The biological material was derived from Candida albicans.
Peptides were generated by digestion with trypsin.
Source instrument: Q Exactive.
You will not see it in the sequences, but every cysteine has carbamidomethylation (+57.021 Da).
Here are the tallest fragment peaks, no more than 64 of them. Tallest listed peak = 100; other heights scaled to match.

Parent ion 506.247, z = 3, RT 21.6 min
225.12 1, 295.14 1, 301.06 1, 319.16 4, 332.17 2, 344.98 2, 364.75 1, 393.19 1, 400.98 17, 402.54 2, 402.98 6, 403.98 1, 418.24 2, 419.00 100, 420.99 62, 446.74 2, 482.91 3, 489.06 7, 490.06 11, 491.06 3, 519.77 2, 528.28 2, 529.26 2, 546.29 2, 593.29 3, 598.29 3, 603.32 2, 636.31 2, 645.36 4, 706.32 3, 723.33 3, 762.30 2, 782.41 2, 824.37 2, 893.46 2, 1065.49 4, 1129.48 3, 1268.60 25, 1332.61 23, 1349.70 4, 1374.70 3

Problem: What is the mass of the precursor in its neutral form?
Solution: Take the m/z, subtract 1.00728, multiply what remains by 3, and you get 1515.719 Da.

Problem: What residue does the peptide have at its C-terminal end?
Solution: Lysine (K).

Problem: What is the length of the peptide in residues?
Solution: The peptide is 13 residues long.

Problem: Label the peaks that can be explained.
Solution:
  319.16 y3+
  418.24 y4+
  546.29 y5+
  645.36 y6+
  782.41 y7+
  519.77 y9++
  593.29 y10++
  1332.61 y11+
  332.17 b3+
  528.28 y5-H2O+
  529.26 y5-NH3+
  893.46 y8-NH3+
  446.74 y8-H2O++

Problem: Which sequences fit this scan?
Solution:
#1 AIM(ox)M(ox)QQHVQVDGK, almost certain